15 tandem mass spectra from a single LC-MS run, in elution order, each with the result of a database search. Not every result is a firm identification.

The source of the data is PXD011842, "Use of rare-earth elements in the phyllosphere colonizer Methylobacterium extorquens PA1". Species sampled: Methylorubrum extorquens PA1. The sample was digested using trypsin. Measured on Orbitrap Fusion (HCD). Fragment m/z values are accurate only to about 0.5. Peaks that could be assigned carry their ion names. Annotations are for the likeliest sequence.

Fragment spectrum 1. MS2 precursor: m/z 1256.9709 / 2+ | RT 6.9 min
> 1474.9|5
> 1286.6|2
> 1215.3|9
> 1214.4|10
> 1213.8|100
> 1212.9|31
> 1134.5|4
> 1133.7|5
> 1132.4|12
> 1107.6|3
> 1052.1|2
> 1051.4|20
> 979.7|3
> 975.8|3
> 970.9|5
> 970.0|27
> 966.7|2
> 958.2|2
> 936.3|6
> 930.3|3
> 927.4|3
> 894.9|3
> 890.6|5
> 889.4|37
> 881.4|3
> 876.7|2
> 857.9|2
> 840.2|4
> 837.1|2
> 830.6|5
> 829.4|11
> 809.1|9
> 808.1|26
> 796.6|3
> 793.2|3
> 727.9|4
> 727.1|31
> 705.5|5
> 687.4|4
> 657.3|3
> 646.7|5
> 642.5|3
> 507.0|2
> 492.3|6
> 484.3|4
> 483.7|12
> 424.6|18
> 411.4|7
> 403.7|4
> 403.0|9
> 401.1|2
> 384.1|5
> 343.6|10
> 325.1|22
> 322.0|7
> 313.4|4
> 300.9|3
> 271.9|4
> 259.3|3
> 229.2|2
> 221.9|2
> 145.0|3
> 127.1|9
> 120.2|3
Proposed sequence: none found

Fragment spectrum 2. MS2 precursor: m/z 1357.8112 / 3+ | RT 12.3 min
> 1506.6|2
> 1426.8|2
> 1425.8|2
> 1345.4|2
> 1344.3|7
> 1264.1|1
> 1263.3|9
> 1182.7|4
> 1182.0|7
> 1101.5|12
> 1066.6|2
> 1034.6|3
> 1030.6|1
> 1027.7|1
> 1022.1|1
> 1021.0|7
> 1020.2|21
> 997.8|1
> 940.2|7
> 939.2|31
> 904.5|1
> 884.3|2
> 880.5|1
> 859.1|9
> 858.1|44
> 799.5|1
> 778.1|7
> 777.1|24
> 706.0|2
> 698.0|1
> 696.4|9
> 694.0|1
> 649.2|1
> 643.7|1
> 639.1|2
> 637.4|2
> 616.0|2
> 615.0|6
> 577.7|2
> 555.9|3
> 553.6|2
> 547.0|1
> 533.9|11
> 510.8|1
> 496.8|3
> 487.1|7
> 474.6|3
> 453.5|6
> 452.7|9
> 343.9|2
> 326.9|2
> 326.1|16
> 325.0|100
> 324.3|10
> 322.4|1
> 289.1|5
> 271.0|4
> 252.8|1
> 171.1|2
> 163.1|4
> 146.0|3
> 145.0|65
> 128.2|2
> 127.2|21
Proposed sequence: no peptide assigned

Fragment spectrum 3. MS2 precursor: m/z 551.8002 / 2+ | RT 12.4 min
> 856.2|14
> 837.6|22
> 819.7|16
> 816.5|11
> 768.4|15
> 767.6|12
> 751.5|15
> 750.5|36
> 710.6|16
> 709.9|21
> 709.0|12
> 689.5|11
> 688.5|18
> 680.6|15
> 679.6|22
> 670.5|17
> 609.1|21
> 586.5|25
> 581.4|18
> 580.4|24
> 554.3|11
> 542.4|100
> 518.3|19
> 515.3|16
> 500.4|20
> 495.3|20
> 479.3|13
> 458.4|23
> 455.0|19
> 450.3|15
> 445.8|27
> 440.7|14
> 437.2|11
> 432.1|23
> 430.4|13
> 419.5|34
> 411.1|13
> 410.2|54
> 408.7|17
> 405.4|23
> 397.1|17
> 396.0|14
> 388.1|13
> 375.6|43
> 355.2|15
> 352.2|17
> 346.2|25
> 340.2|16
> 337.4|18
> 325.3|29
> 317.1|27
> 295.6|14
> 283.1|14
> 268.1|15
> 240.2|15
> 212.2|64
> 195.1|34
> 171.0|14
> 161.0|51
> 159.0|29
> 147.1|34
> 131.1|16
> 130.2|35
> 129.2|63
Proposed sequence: unidentified

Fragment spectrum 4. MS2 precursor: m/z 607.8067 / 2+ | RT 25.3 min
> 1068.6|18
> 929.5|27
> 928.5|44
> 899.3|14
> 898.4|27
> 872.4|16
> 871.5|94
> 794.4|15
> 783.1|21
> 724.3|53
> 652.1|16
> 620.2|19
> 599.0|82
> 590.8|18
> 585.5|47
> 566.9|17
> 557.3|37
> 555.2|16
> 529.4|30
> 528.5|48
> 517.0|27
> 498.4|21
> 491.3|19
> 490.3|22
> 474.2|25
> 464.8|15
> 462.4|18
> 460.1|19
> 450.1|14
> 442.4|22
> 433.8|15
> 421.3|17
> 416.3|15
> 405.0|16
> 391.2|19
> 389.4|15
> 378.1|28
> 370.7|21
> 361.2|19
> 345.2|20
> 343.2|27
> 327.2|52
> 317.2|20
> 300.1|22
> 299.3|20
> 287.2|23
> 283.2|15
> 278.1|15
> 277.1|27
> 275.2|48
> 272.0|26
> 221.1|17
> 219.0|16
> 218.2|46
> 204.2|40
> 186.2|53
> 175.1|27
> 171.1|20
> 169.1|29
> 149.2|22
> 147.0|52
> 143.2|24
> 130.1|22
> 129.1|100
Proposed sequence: unknown

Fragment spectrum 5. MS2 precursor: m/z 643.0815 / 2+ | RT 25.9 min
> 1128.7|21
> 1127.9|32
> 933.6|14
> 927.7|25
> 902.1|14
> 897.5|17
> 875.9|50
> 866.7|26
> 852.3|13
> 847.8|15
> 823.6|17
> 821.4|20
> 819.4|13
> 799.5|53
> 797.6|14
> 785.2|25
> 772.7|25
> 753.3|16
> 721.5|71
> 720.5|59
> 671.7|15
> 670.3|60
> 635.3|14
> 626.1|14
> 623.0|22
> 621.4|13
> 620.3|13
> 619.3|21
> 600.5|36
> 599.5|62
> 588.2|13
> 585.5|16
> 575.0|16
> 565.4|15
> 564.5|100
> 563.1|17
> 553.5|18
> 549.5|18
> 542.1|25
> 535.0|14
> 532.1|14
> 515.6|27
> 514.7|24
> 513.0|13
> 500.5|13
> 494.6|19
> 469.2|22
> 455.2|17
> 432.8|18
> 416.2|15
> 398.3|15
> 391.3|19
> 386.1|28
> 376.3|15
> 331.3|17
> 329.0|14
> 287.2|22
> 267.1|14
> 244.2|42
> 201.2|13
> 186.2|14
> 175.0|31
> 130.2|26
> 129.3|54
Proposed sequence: unassigned

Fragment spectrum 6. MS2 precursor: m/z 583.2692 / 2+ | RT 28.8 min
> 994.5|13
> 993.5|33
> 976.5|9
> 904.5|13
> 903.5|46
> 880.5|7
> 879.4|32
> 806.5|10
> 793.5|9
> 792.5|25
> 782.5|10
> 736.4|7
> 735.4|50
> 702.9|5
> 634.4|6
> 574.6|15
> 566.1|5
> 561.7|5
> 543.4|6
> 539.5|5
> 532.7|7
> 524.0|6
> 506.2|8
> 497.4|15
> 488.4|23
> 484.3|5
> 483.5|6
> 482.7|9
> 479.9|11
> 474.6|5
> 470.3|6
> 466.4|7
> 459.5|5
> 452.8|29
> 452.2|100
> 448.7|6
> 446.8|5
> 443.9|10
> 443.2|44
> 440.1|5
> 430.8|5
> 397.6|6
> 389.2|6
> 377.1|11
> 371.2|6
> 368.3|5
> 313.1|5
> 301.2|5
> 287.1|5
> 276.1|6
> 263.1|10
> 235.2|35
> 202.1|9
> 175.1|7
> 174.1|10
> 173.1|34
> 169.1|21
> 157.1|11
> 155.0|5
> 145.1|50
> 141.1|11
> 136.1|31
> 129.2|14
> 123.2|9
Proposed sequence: no peptide assigned

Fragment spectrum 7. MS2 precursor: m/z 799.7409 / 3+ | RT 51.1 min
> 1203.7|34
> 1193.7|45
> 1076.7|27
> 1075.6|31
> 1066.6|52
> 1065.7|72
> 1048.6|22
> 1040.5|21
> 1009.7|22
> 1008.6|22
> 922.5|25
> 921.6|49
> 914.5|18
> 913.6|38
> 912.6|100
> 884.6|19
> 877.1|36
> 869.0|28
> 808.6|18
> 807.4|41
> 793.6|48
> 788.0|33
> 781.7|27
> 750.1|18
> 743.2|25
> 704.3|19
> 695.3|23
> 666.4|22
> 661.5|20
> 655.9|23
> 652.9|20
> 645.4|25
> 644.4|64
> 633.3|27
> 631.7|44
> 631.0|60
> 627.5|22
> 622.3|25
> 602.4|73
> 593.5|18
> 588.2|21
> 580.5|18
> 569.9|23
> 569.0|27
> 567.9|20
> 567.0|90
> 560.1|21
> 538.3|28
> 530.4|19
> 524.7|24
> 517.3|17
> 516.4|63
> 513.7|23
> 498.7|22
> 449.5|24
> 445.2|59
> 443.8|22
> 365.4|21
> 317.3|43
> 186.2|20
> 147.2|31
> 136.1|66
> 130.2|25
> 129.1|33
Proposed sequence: no confident match

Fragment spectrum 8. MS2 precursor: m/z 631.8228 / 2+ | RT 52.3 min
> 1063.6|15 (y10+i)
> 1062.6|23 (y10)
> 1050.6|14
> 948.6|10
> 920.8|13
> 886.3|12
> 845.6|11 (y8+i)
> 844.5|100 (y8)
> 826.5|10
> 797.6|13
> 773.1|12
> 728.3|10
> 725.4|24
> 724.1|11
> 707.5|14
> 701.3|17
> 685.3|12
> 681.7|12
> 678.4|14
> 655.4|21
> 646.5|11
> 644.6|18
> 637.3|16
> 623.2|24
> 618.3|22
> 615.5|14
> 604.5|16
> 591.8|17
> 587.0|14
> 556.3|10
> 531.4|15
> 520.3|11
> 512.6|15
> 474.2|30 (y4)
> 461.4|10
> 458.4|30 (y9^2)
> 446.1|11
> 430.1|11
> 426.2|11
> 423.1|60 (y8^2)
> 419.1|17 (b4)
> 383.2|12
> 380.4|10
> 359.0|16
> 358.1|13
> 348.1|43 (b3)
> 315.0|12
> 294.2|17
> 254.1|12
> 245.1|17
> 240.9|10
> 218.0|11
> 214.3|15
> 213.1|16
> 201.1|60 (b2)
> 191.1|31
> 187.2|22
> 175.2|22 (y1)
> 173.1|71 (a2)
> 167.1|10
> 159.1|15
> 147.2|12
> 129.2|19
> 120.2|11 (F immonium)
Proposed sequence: TVFAPSADLADR
Reliability: 0.70

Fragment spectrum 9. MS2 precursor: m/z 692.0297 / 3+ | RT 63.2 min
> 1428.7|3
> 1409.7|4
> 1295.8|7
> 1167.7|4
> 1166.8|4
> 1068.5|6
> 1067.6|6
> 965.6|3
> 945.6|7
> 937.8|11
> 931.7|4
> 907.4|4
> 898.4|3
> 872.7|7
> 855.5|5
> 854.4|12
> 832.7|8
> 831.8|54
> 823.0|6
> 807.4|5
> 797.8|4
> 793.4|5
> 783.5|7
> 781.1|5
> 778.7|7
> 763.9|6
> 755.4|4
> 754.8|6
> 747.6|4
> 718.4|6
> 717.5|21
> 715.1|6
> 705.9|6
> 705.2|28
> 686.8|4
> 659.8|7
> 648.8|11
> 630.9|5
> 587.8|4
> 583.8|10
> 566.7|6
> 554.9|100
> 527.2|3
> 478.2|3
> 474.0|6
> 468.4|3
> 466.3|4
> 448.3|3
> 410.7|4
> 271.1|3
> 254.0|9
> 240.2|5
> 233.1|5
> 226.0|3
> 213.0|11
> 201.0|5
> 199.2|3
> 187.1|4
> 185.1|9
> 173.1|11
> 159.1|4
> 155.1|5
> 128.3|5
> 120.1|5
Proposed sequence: unknown

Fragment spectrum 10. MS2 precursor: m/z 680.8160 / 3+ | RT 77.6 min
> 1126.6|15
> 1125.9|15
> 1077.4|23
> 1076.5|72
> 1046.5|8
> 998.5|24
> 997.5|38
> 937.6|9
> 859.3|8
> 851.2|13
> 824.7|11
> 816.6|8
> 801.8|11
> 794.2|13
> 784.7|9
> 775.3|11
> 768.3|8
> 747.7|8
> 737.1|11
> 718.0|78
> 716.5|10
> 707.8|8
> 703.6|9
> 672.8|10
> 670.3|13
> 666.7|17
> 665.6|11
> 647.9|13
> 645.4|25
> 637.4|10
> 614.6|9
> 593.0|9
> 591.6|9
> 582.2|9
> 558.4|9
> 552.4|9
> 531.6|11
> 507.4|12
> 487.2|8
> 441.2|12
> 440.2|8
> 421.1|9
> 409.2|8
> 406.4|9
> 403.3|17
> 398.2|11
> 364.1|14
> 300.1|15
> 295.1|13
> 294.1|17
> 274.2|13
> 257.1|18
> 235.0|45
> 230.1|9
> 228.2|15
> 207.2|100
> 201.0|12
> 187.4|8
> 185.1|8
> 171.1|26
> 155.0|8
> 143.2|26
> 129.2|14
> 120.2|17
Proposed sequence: no confident match

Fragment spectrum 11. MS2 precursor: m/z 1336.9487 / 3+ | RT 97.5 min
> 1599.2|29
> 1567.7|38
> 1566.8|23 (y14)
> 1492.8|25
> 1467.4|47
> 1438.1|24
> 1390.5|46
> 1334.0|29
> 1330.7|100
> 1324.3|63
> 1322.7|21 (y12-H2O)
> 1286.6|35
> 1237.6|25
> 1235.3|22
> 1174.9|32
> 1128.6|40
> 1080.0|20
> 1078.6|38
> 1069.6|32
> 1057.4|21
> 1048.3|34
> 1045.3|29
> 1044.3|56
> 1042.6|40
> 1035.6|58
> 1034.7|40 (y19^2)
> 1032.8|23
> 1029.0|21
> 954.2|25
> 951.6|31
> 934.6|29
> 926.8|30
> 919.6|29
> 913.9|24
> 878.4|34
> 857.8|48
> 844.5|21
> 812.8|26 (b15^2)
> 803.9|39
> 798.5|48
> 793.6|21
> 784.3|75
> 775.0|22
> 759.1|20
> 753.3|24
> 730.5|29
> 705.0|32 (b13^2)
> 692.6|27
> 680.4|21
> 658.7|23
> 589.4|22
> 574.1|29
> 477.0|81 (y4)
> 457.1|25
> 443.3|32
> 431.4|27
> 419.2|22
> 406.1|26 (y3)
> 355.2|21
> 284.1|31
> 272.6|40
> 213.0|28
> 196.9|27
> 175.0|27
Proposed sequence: AESYLQDRFGAGLDTFAVPDAAFPENTGTFEDVAC[Carbamidomethyl]RA
Reliability: 0.55

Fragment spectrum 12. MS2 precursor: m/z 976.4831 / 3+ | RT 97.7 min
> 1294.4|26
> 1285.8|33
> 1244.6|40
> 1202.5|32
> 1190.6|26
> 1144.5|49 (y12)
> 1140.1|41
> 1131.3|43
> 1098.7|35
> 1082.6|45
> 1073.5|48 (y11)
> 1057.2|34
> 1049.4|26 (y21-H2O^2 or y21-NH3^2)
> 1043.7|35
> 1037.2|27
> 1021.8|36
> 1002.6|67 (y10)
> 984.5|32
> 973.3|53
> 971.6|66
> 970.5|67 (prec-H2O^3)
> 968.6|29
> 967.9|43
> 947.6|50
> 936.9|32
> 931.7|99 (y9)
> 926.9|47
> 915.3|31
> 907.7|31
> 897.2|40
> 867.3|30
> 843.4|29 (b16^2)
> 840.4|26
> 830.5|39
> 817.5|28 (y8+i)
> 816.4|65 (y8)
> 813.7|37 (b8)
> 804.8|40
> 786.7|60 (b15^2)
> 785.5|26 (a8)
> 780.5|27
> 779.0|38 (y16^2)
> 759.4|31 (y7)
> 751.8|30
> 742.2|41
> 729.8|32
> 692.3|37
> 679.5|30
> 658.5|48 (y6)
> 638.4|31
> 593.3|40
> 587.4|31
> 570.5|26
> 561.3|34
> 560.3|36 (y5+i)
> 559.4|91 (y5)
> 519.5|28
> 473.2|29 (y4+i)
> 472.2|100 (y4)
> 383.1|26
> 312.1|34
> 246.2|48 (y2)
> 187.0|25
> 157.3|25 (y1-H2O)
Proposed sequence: LKGEDAQALSDWGEALVAAADGTVSPEAR
Reliability: 0.99
Precursor error: -1.2 ppm

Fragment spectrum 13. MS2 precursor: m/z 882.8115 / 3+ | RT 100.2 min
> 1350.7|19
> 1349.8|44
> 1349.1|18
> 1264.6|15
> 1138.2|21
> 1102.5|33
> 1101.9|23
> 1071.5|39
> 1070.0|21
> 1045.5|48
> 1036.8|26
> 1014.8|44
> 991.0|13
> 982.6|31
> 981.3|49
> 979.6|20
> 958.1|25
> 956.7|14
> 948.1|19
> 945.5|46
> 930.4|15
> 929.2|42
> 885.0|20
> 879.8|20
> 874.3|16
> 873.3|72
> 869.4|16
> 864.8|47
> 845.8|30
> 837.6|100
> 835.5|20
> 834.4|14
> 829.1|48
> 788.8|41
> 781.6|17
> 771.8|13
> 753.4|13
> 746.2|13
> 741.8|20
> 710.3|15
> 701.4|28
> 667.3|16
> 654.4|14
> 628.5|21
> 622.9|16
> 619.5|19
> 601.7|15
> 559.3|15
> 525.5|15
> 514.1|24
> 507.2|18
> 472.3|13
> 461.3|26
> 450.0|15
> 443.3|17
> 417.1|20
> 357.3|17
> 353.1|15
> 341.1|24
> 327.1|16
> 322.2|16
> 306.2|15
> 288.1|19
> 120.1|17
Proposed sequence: no reliable match

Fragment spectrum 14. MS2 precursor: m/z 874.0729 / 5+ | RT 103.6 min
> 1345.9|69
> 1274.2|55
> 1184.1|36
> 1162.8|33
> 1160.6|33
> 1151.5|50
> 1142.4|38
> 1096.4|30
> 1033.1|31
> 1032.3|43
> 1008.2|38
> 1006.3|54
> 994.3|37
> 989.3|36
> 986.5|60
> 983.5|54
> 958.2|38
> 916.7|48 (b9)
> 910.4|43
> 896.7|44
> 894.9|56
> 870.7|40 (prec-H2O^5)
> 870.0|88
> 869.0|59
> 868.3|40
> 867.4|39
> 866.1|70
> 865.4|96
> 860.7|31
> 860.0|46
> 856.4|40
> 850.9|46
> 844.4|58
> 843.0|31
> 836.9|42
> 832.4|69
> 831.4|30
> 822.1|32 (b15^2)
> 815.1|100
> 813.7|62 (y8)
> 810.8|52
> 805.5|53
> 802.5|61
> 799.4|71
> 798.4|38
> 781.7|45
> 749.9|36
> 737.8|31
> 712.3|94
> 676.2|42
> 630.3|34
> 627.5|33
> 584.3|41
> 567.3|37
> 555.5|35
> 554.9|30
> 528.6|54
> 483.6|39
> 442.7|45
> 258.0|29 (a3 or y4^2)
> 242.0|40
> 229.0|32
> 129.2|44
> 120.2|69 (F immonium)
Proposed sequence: LDGDDLSVTHEFLSLM[Oxidation]LGVRRPTVTVALQMLEGAGLIRAR
Reliability: 0.30

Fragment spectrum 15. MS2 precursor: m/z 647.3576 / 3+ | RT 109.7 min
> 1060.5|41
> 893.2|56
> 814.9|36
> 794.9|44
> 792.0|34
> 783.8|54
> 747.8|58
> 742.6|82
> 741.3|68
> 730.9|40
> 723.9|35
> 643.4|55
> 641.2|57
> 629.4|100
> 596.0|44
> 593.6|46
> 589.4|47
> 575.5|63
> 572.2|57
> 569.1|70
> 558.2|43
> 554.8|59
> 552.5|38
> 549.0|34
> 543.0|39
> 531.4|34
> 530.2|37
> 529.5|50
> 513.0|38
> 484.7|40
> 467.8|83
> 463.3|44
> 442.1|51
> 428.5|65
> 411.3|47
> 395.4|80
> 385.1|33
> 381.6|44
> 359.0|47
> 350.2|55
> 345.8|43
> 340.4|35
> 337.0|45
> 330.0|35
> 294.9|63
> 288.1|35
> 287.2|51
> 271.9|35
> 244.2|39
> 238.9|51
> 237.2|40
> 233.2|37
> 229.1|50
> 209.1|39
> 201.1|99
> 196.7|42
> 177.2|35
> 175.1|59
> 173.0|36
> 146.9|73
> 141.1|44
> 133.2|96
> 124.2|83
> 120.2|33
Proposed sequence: none found